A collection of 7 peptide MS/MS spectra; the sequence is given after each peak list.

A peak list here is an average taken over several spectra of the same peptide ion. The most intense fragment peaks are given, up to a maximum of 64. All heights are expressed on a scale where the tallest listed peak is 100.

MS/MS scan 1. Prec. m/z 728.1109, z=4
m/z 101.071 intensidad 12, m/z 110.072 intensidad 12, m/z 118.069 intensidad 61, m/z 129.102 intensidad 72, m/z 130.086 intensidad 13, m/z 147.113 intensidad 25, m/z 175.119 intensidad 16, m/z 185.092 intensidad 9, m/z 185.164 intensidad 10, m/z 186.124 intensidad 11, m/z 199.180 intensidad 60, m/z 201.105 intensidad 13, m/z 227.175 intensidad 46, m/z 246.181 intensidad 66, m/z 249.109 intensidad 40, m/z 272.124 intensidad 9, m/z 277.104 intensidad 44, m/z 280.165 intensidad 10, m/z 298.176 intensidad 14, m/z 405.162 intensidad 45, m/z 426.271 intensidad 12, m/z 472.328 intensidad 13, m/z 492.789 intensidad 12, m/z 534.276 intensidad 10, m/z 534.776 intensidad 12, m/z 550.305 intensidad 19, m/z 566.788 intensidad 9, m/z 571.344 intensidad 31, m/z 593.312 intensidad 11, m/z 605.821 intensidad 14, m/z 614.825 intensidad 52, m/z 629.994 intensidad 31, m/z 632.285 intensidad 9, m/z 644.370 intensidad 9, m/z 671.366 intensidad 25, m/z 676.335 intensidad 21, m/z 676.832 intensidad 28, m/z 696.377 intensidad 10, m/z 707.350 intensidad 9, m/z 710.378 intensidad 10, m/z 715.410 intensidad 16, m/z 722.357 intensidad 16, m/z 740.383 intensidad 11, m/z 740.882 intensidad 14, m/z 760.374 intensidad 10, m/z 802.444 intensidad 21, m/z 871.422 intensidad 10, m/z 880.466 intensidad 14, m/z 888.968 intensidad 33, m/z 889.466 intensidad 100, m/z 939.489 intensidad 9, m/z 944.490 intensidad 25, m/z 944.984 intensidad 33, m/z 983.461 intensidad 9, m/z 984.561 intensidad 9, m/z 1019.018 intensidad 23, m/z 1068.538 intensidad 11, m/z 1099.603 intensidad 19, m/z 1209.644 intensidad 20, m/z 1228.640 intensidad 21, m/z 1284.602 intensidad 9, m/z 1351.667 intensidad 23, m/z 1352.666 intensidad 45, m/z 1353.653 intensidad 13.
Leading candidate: RM[Oxidation]EAAGKPTDKPN[Deamidated]LVC[Carbamidomethyl]GPVQIC[Carbamidomethyl]WHK
Estimated confidence: 0.90
Identified fragments: 101.071 imm Q, 110.072 imm H, 129.102 y_1-H2O, 130.086 y_1-NH3, 147.113 y_1, 534.276 y_8^2+, 534.776 y_8^2+ 13C, 632.285 b_6, 696.377 b_7-CH4SO, 707.350 b_13^2+, 740.383 y_12-NH3^2+, 740.882 y_12-NH3^2+ 13C, 760.374 b_7, 871.422 y_6, 1284.602 y_10

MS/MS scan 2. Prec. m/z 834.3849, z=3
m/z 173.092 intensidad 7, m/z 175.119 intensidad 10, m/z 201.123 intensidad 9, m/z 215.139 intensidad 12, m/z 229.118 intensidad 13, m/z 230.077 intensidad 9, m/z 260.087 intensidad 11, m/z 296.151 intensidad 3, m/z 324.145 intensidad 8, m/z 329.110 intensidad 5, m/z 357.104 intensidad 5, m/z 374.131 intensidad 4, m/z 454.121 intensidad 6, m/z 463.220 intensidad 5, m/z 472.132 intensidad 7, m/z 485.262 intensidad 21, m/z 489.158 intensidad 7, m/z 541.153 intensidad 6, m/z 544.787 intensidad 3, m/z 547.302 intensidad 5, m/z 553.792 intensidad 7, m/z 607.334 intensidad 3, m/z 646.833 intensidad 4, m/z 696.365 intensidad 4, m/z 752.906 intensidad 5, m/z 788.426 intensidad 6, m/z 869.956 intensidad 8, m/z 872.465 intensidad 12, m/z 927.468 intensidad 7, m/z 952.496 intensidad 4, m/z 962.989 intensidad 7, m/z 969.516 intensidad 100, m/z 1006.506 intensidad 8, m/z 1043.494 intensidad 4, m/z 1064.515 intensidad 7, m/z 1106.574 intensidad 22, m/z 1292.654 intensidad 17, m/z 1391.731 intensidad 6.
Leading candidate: SGDN[Deamidated]DSADYALVWHPPVEMLAGR
Estimated confidence: 0.99
Identified fragments: 175.119 y_1, 201.123 internal VE-CO, 229.118 internal VE, 260.087 b_3, 296.151 internal WH-CO, 324.145 internal WH, 357.104 b_4-H2O, 463.220 internal DYAL, 472.132 b_5-H2O, 485.262 y_9^2+, 544.787 y_10-H2O^2+, 547.302 y_5, 553.792 y_10^2+, 646.833 y_11^2+, 696.365 y_12^2+, 752.906 y_13^2+, 788.426 y_14^2+, 869.956 y_15^2+, 872.465 y_8, 927.468 y_16^2+, 952.496 y_9-NH3, 962.989 y_17^2+, 969.516 y_9, 1006.506 y_18^2+, 1106.574 y_10, 1292.654 y_11, 1391.731 y_12

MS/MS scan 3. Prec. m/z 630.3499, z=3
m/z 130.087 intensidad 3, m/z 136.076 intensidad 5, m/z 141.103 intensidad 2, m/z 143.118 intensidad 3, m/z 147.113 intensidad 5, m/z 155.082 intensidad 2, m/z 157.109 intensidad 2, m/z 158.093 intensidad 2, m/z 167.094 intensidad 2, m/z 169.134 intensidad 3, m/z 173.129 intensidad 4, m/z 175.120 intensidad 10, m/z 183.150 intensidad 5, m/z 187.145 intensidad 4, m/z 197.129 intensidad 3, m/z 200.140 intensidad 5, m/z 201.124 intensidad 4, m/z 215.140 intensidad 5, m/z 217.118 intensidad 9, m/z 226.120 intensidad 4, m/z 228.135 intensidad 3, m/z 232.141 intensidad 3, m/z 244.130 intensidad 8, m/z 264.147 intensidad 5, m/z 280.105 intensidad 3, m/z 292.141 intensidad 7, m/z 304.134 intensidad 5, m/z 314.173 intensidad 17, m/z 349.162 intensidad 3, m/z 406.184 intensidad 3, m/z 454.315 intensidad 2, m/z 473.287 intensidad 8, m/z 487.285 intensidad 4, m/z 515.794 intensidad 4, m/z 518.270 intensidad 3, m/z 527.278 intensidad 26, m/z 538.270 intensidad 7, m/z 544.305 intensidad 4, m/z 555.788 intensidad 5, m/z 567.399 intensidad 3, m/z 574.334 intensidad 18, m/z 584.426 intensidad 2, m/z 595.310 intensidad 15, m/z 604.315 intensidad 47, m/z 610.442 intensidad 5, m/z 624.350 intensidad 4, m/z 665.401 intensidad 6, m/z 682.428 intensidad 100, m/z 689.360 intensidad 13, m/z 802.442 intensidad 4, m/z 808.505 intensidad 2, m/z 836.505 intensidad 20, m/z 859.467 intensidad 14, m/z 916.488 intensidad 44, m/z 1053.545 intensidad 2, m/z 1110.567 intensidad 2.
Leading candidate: RVVVLDPGHGGIDTGAIGR
Estimated confidence: 0.99
Identified fragments: 155.082 internal PG, 157.109 y_1-H2O, 158.093 y_1-NH3, 175.120 y_1, 228.135 internal GGI, 232.141 y_2, 292.141 internal PGH, 349.162 internal PGHG, 406.184 internal PGHGG, 454.315 b_4, 473.287 y_5, 487.285 b_9^2+, 515.794 b_10^2+, 518.270 y_11-H2O^2+, 527.278 y_11^2+, 544.305 b_11^2+, 555.788 y_12^2+, 567.399 b_5, 574.334 y_6, 595.310 y_13-H2O^2+, 604.315 y_13^2+, 624.350 precursor-H2O^3+, 665.401 b_6-NH3, 682.428 b_6, 689.360 y_7, 802.442 y_8, 808.505 a_8, 836.505 b_8, 859.467 y_9, 916.488 y_10, 1053.545 y_11, 1110.567 y_12

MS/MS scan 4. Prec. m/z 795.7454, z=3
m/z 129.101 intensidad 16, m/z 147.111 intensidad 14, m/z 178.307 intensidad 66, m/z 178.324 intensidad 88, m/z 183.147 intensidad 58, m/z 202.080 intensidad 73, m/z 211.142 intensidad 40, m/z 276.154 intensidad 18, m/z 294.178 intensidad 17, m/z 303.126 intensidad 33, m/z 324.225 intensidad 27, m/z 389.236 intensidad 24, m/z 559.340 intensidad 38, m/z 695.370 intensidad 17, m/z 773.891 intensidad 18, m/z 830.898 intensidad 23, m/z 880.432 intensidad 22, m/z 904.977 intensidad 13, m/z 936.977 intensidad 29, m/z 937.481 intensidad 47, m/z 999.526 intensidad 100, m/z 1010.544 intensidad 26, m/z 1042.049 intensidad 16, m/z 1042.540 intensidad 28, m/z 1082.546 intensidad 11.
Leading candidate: SNTPILVDGKDVM[Oxidation]PEVN[Deamidated]AVLEK
Estimated confidence: 0.90
Identified fragments: 129.101 y_1-H2O, 147.111 y_1, 183.147 internal PI-CO, 202.080 b_2, 211.142 internal PI, 276.154 y_2, 303.126 b_3, 324.225 internal PIL, 389.236 y_3, 559.340 y_5, 830.898 y_15^2+, 880.432 y_16^2+, 904.977 y_17-CH4SO^2+, 936.977 y_17^2+, 937.481 y_17^2+ 13C, 999.526 y_9, 1042.049 y_19^2+, 1042.540 y_19^2+ 13C

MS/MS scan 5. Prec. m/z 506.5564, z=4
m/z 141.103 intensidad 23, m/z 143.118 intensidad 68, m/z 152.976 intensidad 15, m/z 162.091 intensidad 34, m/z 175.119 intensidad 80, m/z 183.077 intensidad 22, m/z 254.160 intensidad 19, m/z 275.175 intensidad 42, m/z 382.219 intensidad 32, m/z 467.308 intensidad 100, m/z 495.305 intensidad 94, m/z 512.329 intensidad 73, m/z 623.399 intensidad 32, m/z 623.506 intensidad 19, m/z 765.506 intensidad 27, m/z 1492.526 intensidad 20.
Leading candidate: RPQLKGLINGVLRQFQR
Estimated confidence: 0.90
Identified fragments: 175.119 y_1, 254.160 b_2, 382.219 b_3, 467.308 a_4, 495.305 b_4, 623.399 b_5

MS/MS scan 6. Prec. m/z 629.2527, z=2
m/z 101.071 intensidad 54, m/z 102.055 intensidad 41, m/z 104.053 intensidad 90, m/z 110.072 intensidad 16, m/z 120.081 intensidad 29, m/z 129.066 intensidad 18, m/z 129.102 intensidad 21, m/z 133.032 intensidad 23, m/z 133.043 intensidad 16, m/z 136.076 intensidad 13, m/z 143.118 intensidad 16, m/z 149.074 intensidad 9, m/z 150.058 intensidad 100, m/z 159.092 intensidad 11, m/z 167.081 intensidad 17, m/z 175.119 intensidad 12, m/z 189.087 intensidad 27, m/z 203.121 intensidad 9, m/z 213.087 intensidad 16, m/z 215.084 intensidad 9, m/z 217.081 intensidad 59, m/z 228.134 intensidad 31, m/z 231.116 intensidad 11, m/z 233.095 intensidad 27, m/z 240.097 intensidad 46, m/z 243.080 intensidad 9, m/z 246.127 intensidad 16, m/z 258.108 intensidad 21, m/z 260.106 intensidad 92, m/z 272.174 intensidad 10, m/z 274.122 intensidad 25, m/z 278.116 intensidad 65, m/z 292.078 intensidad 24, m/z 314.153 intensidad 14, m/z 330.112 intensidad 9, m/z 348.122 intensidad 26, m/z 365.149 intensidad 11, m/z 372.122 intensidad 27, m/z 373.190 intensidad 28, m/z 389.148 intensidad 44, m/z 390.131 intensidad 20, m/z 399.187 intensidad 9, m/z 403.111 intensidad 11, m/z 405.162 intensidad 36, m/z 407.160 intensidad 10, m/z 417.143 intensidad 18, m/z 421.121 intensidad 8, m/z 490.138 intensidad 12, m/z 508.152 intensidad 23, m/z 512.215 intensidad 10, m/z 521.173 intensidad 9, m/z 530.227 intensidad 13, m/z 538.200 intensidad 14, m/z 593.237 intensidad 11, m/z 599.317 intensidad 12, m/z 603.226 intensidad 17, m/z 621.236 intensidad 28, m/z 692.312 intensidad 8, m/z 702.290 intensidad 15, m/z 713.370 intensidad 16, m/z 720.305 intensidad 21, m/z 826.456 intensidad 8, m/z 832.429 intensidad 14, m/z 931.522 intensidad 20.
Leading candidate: SEMC[Carbamidomethyl]LVMEQM
Estimated confidence: 0.99
Identified fragments: 101.071 imm Q, 102.055 imm E, 104.053 imm M, 133.043 imm C(cam), 150.058 y_1, 189.087 a_2, 217.081 b_2, 260.106 y_2-H2O, 278.116 y_2, 330.112 b_3-H2O, 348.122 b_3, 373.190 internal C[Carbamidomethyl]LV, 389.148 y_3-H2O, 390.131 y_3-NH3, 403.111 internal EMC[Carbamidomethyl]-H2O, 405.162 internal MC[Carbamidomethyl]L, 407.160 y_3, 421.121 internal EMC[Carbamidomethyl], 490.138 b_4-H2O, 508.152 b_4, 521.173 y_4-NH3, 538.200 y_4, 593.237 a_5, 603.226 b_5-H2O, 621.236 b_5, 692.312 a_6, 702.290 b_6-H2O, 720.305 b_6

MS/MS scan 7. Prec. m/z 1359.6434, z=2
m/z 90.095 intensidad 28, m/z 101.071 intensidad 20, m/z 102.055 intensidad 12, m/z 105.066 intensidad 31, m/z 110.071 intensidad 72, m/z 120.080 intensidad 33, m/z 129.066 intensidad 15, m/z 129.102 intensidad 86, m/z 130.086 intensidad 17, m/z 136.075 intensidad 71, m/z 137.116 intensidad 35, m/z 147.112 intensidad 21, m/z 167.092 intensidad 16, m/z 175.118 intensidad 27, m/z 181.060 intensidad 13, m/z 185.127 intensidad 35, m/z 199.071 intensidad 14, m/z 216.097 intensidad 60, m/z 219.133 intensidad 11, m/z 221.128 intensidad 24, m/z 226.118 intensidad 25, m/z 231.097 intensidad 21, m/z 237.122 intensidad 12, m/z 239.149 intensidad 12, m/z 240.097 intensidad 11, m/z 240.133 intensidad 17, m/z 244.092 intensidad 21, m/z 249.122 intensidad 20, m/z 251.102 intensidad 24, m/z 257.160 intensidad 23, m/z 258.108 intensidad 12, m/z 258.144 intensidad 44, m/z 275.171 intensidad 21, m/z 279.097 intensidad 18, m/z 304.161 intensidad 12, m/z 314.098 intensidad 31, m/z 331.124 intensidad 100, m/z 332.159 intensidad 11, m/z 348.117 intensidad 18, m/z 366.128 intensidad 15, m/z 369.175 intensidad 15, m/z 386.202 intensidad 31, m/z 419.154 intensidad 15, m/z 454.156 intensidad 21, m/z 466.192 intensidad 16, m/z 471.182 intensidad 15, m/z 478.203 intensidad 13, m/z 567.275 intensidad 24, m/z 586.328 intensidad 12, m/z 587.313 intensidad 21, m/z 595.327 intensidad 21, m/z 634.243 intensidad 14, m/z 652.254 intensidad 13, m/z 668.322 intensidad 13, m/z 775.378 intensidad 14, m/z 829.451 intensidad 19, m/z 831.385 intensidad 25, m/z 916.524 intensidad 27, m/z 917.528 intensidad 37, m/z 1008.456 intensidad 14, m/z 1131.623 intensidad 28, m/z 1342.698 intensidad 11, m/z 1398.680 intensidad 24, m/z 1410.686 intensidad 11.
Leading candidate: SQDYSAIKDVFRPGHADYTYEQK
Estimated confidence: 0.90
Identified fragments: 101.071 imm Q, 102.055 imm E, 110.071 imm H, 120.080 imm F, 129.102 y_1-H2O, 130.086 y_1-NH3, 136.075 imm Y, 147.112 y_1, 185.127 internal AI, 199.071 b_2-NH3, 216.097 b_2, 240.097 internal EQ-H2O, 244.092 internal QD, 251.102 internal YS, 257.160 y_2-H2O, 258.108 internal EQ, 258.144 y_2-NH3, 275.171 y_2, 279.097 internal DY, 314.098 b_3-NH3, 331.124 b_3, 348.117 internal DYS-H2O, 366.128 internal DYS, 386.202 y_3-H2O, 478.203 internal PGHAD, 567.275 y_4, 634.243 b_6-H2O, 652.254 b_6, 668.322 y_5, 831.385 y_6, 1008.456 b_9, 1410.686 b_12

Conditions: Source organism: Escherichia coli. How were the ions fragmented? By HCD.